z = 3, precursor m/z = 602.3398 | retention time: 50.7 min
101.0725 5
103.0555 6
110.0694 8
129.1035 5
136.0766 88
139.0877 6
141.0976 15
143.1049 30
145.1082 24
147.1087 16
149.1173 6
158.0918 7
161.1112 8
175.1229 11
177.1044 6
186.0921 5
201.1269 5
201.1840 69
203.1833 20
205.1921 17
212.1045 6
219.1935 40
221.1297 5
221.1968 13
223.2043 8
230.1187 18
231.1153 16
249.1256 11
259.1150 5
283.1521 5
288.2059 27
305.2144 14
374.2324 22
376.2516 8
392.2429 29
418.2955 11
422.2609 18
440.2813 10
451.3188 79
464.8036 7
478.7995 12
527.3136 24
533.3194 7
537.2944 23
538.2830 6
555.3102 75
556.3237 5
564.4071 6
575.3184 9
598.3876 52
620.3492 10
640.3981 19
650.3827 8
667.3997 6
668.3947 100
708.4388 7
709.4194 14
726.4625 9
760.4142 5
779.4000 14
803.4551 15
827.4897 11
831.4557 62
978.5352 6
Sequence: [+304.2054]-SYLYFTQFK[+304.2054]
Probability: 99%
Modifications: an iTRAQ 8-plex tag on the N-terminus and an iTRAQ 8-plex tag on K9
Elemental formula: C74[13C]14H129N17[15N]2O21
Precursor mass error: -2.5 ppm
Cleavages seen: 7 of 8
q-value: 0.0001
Protein's organism: Homo sapiens
Residues the ladder does not order: T6-Q7
Ions assigned:
101.0725 5 Imm-Q
103.0555 6 unknown
110.0694 8 unknown
129.1035 5 unknown
136.0766 88 Imm-Y
139.0877 6 unknown
141.0976 15 unknown
143.1049 30 unknown
145.1082 24 unknown
147.1087 16 unknown
149.1173 6 unknown
158.0918 7 unknown
161.1112 8 unknown
175.1229 11 unknown
177.1044 6 unknown
186.0921 5 unknown
201.1269 5 unknown
201.1840 69 unknown
203.1833 20 unknown
205.1921 17 unknown
212.1045 6 unknown
219.1935 40 unknown
221.1297 5 internal FT-CO
221.1968 13 unknown
223.2043 8 unknown
230.1187 18 unknown
231.1153 16 internal FT-H2O
249.1256 11 internal FT
259.1150 5 unknown
283.1521 5 unknown
288.2059 27 unknown
305.2144 14 intact tag
374.2324 22 unknown
376.2516 8 unknown
392.2429 29 b1
418.2955 11 unknown
422.2609 18 unknown
440.2813 10 unknown
451.3188 79 y1
464.8036 7 unknown
478.7995 12 unknown
527.3136 24 a2
533.3194 7 unknown
537.2944 23 b2-H2O
538.2830 6 unknown
555.3102 75 b2
556.3237 5 unknown
564.4071 6 unknown
575.3184 9 unknown
598.3876 52 y2
620.3492 10 unknown
640.3981 19 a3
650.3827 8 b3-H2O
667.3997 6 unknown
668.3947 100 b3
708.4388 7 y3-H2O
709.4194 14 y3-NH3
726.4625 9 unknown
760.4142 5 unknown
779.4000 14 unknown
803.4551 15 unknown
827.4897 11 y4
831.4557 62 b4
978.5352 6 b5

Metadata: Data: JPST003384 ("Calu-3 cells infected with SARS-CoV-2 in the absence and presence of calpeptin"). The analysed material came from Homo sapiens. Recorded for this sample: strain: Calu-3; material: cells. For digestion, trypsin was used. Note that the instrument was TripleTOF 5600.